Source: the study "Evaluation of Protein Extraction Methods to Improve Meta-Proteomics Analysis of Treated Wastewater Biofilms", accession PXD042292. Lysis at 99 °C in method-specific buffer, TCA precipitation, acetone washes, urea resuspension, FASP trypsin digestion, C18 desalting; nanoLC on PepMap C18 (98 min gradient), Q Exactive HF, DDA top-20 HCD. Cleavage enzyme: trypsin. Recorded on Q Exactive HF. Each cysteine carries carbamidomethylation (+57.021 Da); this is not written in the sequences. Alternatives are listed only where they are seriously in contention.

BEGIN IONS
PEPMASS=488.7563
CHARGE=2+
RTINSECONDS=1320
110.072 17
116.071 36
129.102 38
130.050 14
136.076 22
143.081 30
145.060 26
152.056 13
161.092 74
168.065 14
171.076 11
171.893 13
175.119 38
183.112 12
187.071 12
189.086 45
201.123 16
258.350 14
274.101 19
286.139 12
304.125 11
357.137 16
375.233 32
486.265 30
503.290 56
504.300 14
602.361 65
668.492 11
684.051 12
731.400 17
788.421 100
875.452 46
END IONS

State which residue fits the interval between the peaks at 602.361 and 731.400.
The observed gap, 129.039, agrees with the residue mass of glutamate (E), 129.043.

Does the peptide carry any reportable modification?
No, none.

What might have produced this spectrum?
TSGEVQSLR (prob. 99%)

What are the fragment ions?
175.119: y1+; 375.233: y3+; 503.290: y4+; 602.361: y5+; 731.400: y6+; 788.421: y7+; 875.452: y8+; 189.086: b2+; 486.265: y4-NH3+; 171.076: b2-H2O+; 357.137: b4-H2O+; 161.092: a2+; 145.060: internal-SG; 183.112: internal-SL-H2O; 187.071: internal-GE; 201.123: internal-SL; 274.101: internal-SGE; 286.139: internal-GEV

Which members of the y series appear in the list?
y1, y3, y4, y5, y6, y7 and y8.

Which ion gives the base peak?
m/z 788.421 is identified as y7+, representing the last 7 residues (GEVQSLR), charge 1+.

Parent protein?
Outer membrane protein assembly factor BamB (bamB, S7YH18, Acinetobacter junii), residues 351 to 359.